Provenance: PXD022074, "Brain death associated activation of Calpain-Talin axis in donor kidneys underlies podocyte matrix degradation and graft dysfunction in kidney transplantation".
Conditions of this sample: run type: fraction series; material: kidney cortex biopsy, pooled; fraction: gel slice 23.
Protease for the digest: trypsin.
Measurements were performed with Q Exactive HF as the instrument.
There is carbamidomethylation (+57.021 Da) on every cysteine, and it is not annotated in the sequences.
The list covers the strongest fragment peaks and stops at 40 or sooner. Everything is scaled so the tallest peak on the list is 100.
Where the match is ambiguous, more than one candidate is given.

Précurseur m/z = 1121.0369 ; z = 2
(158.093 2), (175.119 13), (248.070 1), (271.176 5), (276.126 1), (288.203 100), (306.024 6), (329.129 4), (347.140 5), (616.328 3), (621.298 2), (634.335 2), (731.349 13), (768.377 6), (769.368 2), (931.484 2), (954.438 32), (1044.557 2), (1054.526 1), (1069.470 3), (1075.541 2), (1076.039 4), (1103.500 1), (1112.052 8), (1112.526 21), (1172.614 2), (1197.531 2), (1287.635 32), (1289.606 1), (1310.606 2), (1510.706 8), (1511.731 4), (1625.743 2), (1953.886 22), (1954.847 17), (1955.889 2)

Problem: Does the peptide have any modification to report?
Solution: No reportable modification.

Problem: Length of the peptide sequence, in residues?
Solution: Residues: 19.

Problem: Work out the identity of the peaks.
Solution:
y1+: 175.12
y2+: 288.20
y5+: 621.30
y6+: 768.38
y8+: 954.44
y9+: 1069.47
y10+: 1197.53
y11+: 1310.61
y13+: 1510.71
y14+: 1625.74
b2+: 248.07
b3+: 347.14
b5+: 616.33
b6+: 731.35
b8+: 931.48
b9+: 1044.56
b10+: 1172.61
b11+: 1287.64
b17+: 1953.89
y1-NH3+: 158.09
y2-NH3+: 271.18
b3-H2O+: 329.13
precursor-H2O++: 1112.05
precursor-NH3++: 1112.53

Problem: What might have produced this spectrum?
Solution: CSVIRDSLLQDGEFSMDLR (high, 99%)

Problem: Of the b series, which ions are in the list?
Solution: b2, b3, b5, b6, b8, b9, b10, b11 and b17.

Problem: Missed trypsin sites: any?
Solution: 1 altogether: after R5.

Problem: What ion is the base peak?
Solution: What appears at m/z 288.203 is y2+, namely the last 2 residues (LR), charge 1+.

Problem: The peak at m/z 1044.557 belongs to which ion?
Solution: Assignment for m/z 1044.557: b9+, i.e. the first 9 residues (CSVIRDSLL), charge 1+.